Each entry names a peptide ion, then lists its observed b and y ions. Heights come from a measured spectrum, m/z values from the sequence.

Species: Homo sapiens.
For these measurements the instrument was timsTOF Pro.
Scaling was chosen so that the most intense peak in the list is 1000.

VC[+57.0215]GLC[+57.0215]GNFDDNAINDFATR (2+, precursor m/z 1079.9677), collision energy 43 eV
317.1278; 897 (b3)
347.2037; 776 (y3)
430.2119; 878 (b4)
590.2425; 421 (b5)
609.2991; 860 (y5)
647.2640; 869 (b6)
723.3420; 1000 (y6)
761.3069; 523 (b7)
836.4261; 514 (y7)
907.4632; 617 (y8)
908.3753; 626 (b8)
1021.5062; 448 (y9)
1136.5331; 851 (y10)
1251.5601; 654 (y11)
1252.4722; 598 (b11)
1323.5093; 832 (b12)
1398.6284; 580 (y12)

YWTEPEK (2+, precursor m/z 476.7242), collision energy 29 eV
276.1554; 472 (y2)
373.2082; 721 (y3)
502.2508; 165 (y4)
603.2985; 1000 (y5)
789.3777; 221 (y6)

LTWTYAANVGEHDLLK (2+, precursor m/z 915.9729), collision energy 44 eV
488.3079; 1000 (y4)
502.2660; 636 (b4)
625.3668; 378 (y5)
665.3293; 566 (b5)
736.3665; 678 (b6)
754.4094; 602 (y6)
807.4036; 322 (b7)
811.4308; 126 (y7)
910.4993; 399 (y8)
1024.5422; 413 (y9)
1095.5793; 371 (y10)
1166.6165; 713 (y11)
1329.6797; 665 (y12)

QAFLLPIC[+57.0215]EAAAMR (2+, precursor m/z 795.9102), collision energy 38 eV
347.1714; 537 (b3)
460.2554; 760 (b4)
519.2708; 917 (y5)
573.3395; 545 (b5)
808.3440; 669 (y7)
1018.4808; 1000 (y9)
1131.5649; 331 (y10)
1143.5867; 579 (b10)
1244.6489; 99 (y11)

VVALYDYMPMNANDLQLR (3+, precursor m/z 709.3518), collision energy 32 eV
270.1812; 364 (b3)
288.2030; 254 (y2)
758.4155; 240 (y6)
824.4189; 197 (b7)
872.3951; 1000 (y14 2+)
928.9371; 277 (y15 2+)
964.4557; 231 (y16 2+)
1013.9899; 289 (y17 2+)
1465.6926; 69 (y12)

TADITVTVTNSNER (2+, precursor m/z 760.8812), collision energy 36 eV
288.1190; 957 (b3)
401.2031; 753 (b4)
502.2508; 1000 (b5)
619.2794; 936 (y5)
702.3668; 570 (b7)
720.3271; 753 (y6)
801.4352; 731 (b8)
819.3955; 925 (y7)
920.4432; 495 (y8)
1019.5116; 365 (y9)
1120.5593; 764 (y10)
1348.6703; 258 (y12)

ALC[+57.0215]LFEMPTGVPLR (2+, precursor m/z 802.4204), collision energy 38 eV
345.1591; 522 (b3)
385.2558; 335 (y3)
458.2432; 124 (b4)
541.3456; 216 (y5)
605.3116; 154 (b5)
642.3933; 182 (y6)
734.3542; 160 (b6)
739.4461; 1000 (y7)
865.3947; 187 (b7)
870.4866; 521 (y8)
999.5292; 337 (y9)
1120.5166; 31 (b10)
1146.5975; 80 (y10)
1219.5850; 97 (b11)
1259.6816; 125 (y11)
1419.7123; 75 (y12)

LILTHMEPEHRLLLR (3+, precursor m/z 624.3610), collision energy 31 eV
288.2030; 848 (y2)
340.2595; 1000 (b3)
401.2871; 717 (y3)
514.3712; 683 (y4)
679.3559; 979 (b11 2+)
766.4117; 655 (y12 2+)
822.9538; 772 (y13 2+)
879.4958; 627 (y14 2+)
1201.6034; 400 (b10)

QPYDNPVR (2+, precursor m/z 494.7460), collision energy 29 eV
371.2401; 1000 (y3)
485.2831; 685 (y4)
600.3100; 120 (y5)
763.3734; 663 (y6)
814.3730; 630 (b7)
860.4261; 674 (y7)

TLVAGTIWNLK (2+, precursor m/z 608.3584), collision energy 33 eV
314.2074; 619 (b3)
374.2398; 551 (y3)
442.2660; 576 (b5)
543.3137; 839 (b6)
560.3191; 822 (y4)
673.4032; 195 (y5)
774.4509; 627 (y6)
831.4723; 729 (y7)
902.5094; 1000 (y8)
1001.5778; 195 (y9)

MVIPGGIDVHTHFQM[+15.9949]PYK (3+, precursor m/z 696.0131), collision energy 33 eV
231.1162; 464 (b2)
344.2002; 620 (b3)
407.2289; 146 (y3)
554.2643; 505 (y4)
602.7820; 573 (y9 2+)
652.3162; 490 (y10 2+)
682.3229; 422 (y5)
794.8825; 245 (y13 2+)
823.3932; 453 (y14 2+)
840.4053; 552 (b15 2+)
871.9196; 1000 (y15 2+)
928.4616; 667 (y16 2+)
966.4502; 318 (y7)
1067.4979; 359 (y8)
1204.5568; 141 (y9)
1418.6521; 286 (y11)